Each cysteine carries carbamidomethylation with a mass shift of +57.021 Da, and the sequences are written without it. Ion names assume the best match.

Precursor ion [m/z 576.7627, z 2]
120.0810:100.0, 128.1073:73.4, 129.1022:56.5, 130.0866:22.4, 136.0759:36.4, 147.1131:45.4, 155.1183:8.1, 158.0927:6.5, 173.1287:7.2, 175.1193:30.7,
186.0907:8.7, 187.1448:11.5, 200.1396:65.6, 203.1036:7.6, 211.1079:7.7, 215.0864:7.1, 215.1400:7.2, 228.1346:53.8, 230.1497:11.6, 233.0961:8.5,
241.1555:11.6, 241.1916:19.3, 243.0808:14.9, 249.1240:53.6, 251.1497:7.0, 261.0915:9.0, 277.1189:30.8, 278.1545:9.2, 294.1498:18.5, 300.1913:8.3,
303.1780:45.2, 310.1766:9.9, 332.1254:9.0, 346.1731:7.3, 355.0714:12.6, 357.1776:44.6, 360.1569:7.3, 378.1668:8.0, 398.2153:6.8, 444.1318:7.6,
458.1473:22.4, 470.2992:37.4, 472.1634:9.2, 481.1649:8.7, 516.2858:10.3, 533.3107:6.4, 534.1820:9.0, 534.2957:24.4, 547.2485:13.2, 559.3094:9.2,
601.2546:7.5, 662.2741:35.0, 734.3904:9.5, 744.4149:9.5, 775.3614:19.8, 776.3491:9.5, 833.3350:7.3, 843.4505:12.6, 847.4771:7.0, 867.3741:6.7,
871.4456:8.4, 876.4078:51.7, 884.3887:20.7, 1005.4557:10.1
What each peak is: imm F (120.0810); y1-NH3 (158.0927); y1 (175.1193); a2 (249.1240); b2 (277.1189); y2 (303.1780); b3-H2O (360.1569); b3 (378.1668); y4 (547.2485); y5 (662.2741); y6 (775.3614); y7 (876.4078); y8 (1005.4557)
Ranking:
  FETLDEDQR [secure]
Modified residues: none | Formula: C48H73N13O20 | Calculated mass: 1151.5095 Da | Bond coverage: 7 of 8 | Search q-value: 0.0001

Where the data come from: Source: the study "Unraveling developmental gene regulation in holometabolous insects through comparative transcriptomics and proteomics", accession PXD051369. Sample from Bombyx mori. Experimental condition: material: whole animal; time: egg, freshly laid (white); stage: egg. The proteins had been digested by trypsin. Instrument = Orbitrap Exploris 480; fragmentation = HCD.